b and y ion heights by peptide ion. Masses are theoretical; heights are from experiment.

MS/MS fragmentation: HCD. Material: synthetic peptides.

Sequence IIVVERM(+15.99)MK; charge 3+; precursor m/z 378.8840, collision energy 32
147.113 306 = y1
227.175 213 = b2
291.149 12 = y4++
355.670 22 = y5++
405.204 331 = y6++
425.189 25 = y3
454.738 361 = y7++
494.770 13 = b8++
511.280 46 = y8++
581.290 143 = y4
710.332 741 = y5
809.401 1000 = y6
908.469 192 = y7

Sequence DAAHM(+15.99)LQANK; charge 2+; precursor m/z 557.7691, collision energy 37
147.113 684 = y1
187.071 981 = b2
258.108 97 = b3
261.156 687 = y2
271.605 14 = b5++
328.147 48 = b6++
332.193 566 = y3
392.176 88 = b7++
395.167 1000 = b4
427.695 15 = b8++
429.219 479 = y7++
460.251 202 = y4
464.737 202 = y8++
500.256 76 = y9++
542.203 657 = b5
573.336 387 = y5
655.287 437 = b6
720.371 423 = y6
783.345 317 = b7
854.383 138 = b8
857.430 146 = y7
928.467 39 = y8
968.425 43 = b9

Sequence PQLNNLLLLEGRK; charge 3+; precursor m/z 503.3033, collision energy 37
147.113 236 = y1
226.119 377 = b2
301.685 78 = y5++
339.203 199 = b3
358.227 161 = y6++
360.235 425 = y3
453.246 286 = b4
489.278 572 = y4
567.289 1000 = b5
602.362 951 = y5
680.373 413 = b6
715.446 984 = y6
793.457 80 = b7
828.530 402 = y7

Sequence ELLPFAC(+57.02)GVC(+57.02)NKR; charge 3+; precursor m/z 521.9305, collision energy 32
175.119 122 = y1
243.134 261 = b2
289.147 9 = y4++
303.214 62 = y2
338.682 4 = y5++
356.218 15 = b3
367.192 16 = y6++
417.257 23 = y3
447.208 114 = y7++
482.726 250 = y8++
556.260 333 = y9++
577.287 114 = y4
600.339 45 = b5
604.787 1000 = y10++
661.329 120 = y11++
676.356 26 = y5
717.871 5 = y12++
733.377 152 = y6
893.408 148 = y7
964.445 229 = y8
1111.514 77 = y9
1208.566 5 = y10

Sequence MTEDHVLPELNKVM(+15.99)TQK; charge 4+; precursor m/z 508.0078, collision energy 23
147.113 15 = y1
233.095 44 = b2
307.616 17 = b5++
311.665 5 = y5++
357.150 67 = b6++
376.219 6 = y3
401.885 128 = y10+++
413.692 58 = b7++
432.734 16 = y7++
439.580 21 = y11+++
489.276 53 = y8++
518.289 16 = y13+++
523.254 14 = y4
526.740 5 = b9++
553.797 16 = y9++
556.631 43 = y14+++
599.645 212 = y15+++
602.324 492 = y10++
614.224 42 = b5
622.323 33 = y5
633.328 1000 = y16+++
658.866 74 = y11++
708.400 17 = y12++
713.292 64 = b6
826.376 52 = b7
834.443 6 = y14++

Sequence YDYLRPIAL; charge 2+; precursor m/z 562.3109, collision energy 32
132.102 267 = y1
203.139 167 = y2
279.098 395 = b2
356.177 36 = b5++
404.703 63 = b6++
413.276 82 = y4
442.161 72 = b3
461.245 10 = b7++
496.764 20 = b8++
569.377 293 = y5
682.461 430 = y6
711.346 167 = b5
808.399 24 = b6
845.524 1000 = y7
921.483 180 = b7
960.551 622 = y8
992.520 184 = b8

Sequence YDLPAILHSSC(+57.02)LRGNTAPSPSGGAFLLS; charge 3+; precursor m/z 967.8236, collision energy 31
110.071 265 = imm. H
219.134 323 = y2
279.098 214 = b2
392.182 193 = b3
489.234 103 = b4
560.271 171 = b5
673.356 315 = b6
786.440 129 = b7
923.499 102 = b8
935.467 576 = b17++
935.483 576 = y10
983.994 128 = b18++
1027.510 557 = b19++
1032.536 147 = y11
1176.574 519 = b23++
1212.092 1000 = b24++
1285.626 475 = b25++
1342.168 171 = b26++
1869.928 146 = b17

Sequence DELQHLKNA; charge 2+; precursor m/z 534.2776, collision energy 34
204.098 295 = y2
245.077 1000 = b2
291.672 30 = y5++
332.193 308 = y3
355.701 13 = y6++
358.161 173 = b3
412.243 116 = y7++
432.732 42 = b7++
445.277 122 = y4
476.764 44 = y8++
486.219 47 = b4
489.754 112 = b8++
582.336 261 = y5
623.278 218 = b5
710.394 58 = y6
736.362 172 = b6
823.478 96 = y7
864.457 73 = b7

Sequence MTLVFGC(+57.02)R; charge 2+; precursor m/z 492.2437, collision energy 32
175.119 214 = y1
233.095 242 = b2
346.180 81 = b3
392.171 257 = y3
445.248 18 = b4
539.240 1000 = y4
638.308 599 = y5
751.392 551 = y6
852.440 219 = y7

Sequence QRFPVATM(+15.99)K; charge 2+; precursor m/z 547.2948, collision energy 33
147.113 1000 = y1
285.167 270 = b2
294.148 424 = y2
395.196 282 = y3
400.724 171 = b7++
432.235 211 = b3
628.357 628 = b5
699.394 773 = b6
800.441 782 = b7
947.477 340 = b8
965.524 518 = y8